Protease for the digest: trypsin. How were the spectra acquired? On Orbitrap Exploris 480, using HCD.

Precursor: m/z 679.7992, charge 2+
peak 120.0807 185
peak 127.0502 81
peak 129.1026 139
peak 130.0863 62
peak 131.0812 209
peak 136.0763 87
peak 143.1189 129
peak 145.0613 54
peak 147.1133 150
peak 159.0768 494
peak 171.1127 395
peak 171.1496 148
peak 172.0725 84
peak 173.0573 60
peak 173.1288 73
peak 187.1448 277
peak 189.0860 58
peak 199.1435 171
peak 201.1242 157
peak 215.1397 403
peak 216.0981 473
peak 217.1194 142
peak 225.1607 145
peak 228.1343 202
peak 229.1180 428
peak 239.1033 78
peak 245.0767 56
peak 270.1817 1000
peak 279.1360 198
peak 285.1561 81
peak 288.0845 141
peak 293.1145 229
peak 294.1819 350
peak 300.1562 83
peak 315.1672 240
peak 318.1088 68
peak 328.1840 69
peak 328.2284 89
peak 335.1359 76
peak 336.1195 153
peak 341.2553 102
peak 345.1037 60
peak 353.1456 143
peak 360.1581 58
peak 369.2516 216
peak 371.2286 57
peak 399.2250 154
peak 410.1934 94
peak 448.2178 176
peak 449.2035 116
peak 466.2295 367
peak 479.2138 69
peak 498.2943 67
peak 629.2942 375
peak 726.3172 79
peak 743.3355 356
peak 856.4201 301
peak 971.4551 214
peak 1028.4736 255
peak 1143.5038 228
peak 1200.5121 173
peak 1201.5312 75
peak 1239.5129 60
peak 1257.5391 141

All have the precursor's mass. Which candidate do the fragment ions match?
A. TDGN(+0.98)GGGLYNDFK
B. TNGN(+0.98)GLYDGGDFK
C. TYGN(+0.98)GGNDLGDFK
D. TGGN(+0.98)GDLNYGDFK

D fits best. Tally of matched b and y ions: 4 for A, 7 for B, 4 for C and 13 for D.

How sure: 99%
Fragment annotation: 120.0807 = imm F; 129.1026 = y1-H2O; 130.0863 = y1-NH3; 131.0812 = a2; 136.0763 = imm Y; 145.0613 = int(GN(+0.98)-CO); 147.1133 = y1; 159.0768 = b2; 173.0573 = int(GN(+0.98)); 201.1242 = int(DL-CO); 216.0981 = b3; 228.1343 = int(LN); 229.1180 = int(DL); 288.0845 = int(N(+0.98)GD); 294.1819 = y2; 335.1359 = int(NYG); 336.1195 = int(YGD); 345.1037 = int(GN(+0.98)GD); 448.2178 = y4-H2O; 449.2035 = y4-NH3; 466.2295 = y4; 629.2942 = y5; 726.3172 = y6-NH3; 743.3355 = y6; 856.4201 = y7; 971.4551 = y8; 1028.4736 = y9; 1143.5038 = y10; 1200.5121 = y11; 1257.5391 = y12